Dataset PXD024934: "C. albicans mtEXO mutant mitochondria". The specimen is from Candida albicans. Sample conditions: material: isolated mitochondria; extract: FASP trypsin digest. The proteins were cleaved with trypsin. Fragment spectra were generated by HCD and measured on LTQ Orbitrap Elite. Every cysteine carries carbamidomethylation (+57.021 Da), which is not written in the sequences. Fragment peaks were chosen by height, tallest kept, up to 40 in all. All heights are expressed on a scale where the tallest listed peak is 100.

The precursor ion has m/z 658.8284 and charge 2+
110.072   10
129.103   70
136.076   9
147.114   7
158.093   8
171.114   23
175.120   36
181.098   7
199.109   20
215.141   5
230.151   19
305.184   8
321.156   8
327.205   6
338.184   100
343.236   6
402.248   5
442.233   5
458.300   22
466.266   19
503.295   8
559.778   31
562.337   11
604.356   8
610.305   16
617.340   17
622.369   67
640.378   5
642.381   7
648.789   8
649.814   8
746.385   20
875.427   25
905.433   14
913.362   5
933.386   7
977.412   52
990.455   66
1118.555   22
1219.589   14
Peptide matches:
1) PTKDEENTGGIR, 99%
Calculated mass: 1315.6368 Da; Mass error: +4.1 ppm; Explained intensity: 43%; Source protein: Protein SUR7 (SUR7, Q5A4M8); Taxon: Candida albicans; Precursor neutral mass: 1315.642 Da
Fragment matches: 158.09: y1-NH3+; 171.11: a2+; 175.12: y1+; 181.10: b2-H2O+; 199.11: b2+; 230.15: int TK; 327.21: b3+; 402.25: y4+; 442.23: b4+; 503.30: y5+; 559.78: y10++; 610.31: y11++; 617.34: y6+; 746.39: y7+; 875.43: y8+; 990.46: y9+; 1118.56: y10+; 1219.59: y11+